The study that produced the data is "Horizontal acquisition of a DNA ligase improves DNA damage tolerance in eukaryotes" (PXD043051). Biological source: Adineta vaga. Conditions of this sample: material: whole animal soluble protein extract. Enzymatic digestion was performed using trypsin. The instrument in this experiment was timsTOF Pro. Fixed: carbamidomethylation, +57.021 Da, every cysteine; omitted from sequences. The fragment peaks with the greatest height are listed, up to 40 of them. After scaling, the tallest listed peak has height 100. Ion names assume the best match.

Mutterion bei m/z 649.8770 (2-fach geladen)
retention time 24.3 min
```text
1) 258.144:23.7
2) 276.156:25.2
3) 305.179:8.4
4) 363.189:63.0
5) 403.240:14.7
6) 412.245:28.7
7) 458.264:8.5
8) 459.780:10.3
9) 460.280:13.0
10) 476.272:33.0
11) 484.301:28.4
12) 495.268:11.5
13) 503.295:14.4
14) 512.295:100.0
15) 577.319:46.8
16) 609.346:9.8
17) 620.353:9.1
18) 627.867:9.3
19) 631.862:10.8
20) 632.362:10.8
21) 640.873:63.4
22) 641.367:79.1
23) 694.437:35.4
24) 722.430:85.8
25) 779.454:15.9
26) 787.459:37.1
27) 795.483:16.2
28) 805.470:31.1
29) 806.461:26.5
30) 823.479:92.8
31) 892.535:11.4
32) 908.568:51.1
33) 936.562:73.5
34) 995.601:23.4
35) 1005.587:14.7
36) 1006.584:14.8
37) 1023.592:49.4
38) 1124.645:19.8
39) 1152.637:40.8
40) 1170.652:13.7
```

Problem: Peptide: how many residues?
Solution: 11 residues in total.

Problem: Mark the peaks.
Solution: 276.156: y2 +EK | 363.189: y3 +S | 476.272: y4 +L | 577.319: y5 +T | 787.459: y7 +PL | 458.264: y8^2 +Q | 512.295: b4 | 609.346: b5 +P | 305.179: b5^2 | 722.430: b6 +L | 823.479: b7 +T | 412.245: b7^2 | 936.562: b8 +L | 1023.592: b9 +S | 1152.637: b10 +E | 258.144: y2-H2O | 1124.645: y10-H2O | 495.268: b4-NH3 | 805.470: b7-H2O | 806.461: b7-NH3 | 403.240: b7-H2O^2 | 459.780: b8-H2O^2 | 1005.587: b9-H2O | 1006.584: b9-NH3 | 503.295: b9-H2O^2 | 484.301: a4 | 694.437: a6 | 795.483: a7 | 908.568: a8 | 995.601: a9 | 640.873: p-H2O^2 | 641.367: p-NH3^2

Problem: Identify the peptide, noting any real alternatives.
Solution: RLNQPLTLSEK
Match confidence: almost certain, 99%

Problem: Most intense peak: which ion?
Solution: The peak at m/z 512.295 comes from b4, that is, the first 4 residues (RLNQ), charge 1+.